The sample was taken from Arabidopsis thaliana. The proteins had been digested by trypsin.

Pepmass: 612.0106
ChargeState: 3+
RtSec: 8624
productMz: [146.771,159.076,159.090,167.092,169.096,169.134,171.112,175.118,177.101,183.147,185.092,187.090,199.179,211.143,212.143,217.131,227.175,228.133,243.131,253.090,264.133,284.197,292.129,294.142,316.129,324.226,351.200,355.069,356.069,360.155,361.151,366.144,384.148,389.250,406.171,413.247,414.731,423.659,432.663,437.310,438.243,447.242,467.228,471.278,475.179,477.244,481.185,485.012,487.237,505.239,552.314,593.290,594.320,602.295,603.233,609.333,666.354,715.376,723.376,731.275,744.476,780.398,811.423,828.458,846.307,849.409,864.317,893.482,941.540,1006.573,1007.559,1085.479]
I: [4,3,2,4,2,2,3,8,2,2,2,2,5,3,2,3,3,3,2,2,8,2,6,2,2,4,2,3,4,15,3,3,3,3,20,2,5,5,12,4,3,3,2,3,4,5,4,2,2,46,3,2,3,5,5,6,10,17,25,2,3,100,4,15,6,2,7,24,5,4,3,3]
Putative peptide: (cam)-SFNVPLLLLGGGGYTIR (confidence 0.70)
Ion assignments:
int. LG	171.112
y1	175.118
int. PL-CO	183.147
int. LL-CO	199.179
int. PL	211.143
int. LL	227.175
int. LGG	228.133
a2	264.133
int. LLG	284.197
b2	292.129
int. PLL	324.226
y3	389.250
b3	406.171
int. PLLL	437.310
y9-H2O²⁺	438.243
y9²⁺	447.242
a4	477.244
b4	505.239
y4	552.314
b5	602.295
y5	609.333
y6	666.354
b6	715.376
y7	723.376
y8	780.398
b7	828.458
y9	893.482
b8	941.540
y10	1006.573